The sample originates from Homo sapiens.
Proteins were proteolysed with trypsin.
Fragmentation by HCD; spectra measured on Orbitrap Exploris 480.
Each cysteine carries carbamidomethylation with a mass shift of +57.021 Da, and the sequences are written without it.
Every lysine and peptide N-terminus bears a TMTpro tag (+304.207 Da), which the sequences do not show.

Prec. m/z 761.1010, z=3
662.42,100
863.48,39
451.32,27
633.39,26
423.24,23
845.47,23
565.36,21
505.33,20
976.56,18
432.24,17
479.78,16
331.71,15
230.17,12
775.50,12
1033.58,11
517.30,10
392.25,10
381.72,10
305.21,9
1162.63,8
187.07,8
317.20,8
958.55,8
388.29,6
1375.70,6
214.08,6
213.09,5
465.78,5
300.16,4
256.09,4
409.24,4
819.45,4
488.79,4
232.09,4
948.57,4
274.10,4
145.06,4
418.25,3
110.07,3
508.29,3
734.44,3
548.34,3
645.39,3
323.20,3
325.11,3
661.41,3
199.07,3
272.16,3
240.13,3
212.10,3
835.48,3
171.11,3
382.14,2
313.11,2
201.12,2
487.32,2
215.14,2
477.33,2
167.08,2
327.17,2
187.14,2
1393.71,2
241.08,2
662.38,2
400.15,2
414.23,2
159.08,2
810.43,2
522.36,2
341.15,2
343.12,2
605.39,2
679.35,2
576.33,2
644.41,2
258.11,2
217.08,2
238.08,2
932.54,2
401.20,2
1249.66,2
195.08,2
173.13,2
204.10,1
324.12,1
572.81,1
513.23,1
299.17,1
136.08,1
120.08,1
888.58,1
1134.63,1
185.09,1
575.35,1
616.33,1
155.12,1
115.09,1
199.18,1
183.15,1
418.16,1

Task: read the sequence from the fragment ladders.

Neutral mass 2280.281 Da (precursor m/z 761.1010, 3+).

The y-ion series, read from the C-terminus, with a start of 19.018 (water plus a proton):
y1 451.32: +432.30 = K(+304.21)
y2 565.36: +114.04 = N
y3 662.42: +97.06 = P
y4 775.50: +113.08 = L/I
y5 888.58: +113.08 = L/I
Taking the last y ion from MH+ leaves 1392.71 = an unassigned stretch

b ions: N-terminus first, starting mass one proton (1.007):
b1 392.25: +391.24 = S with the terminal +304.21
b2 505.33: +113.08 = L/I
b3 633.39: +128.06 = Q
b5 863.48: +230.09 = tentatively E + T, or M + V, order unknown
b6 976.56: +113.08 = L/I
b7 1033.58: +57.02 = G
b8 1162.63: +129.05 = E
b9 1249.66: +87.03 = S
b11 1393.71: +144.05 = tentatively G + S, order unknown

That gives SLQ<gap 230.09>LGES<gap 144.05>LLPNK; these steps do not settle the rest. Mass does not tell L from I, so L stands for either.

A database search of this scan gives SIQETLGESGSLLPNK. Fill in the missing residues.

ET accounts for the 230.09 gap (calc. 230.090).
GS accounts for the 144.05 gap (calc. 144.053).
The peptide's calculated mass is 2280.282 Da.

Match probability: 99%
Peaks accounted for:
145.06,int. SG
159.08,int. GE-CO
171.11,int. LG
173.13,int. SL-CO
187.07,int. GE
187.14,int. TL-CO
199.07,int. ES-H2O
201.12,int. SL
212.10,int. PN
214.08,int. SGS-H2O
215.14,int. TL
217.08,int. ES
232.09,int. SGS
256.09,int. GES-H2O
258.11,int. QE
272.16,int. TLG
274.10,int. GES
300.16,int. LGE
305.21,tag ion
323.20,y3-NH3++
331.71,y3++
392.25,b1
401.20,int. ETLG
451.32,y1
477.33,a2
487.32,b2-H2O
505.33,b2
548.34,y2-NH3
565.36,y2
605.39,a3
633.39,b3
644.41,y3-H2O
645.39,y3-NH3
662.42,y3
775.50,y4
835.48,a5
845.47,b5-H2O
863.48,b5
888.58,y5
948.57,a6
958.55,b6-H2O
976.56,b6
1033.58,b7
1134.63,a8
1162.63,b8
1249.66,b9
1375.70,b11-H2O
1393.71,b11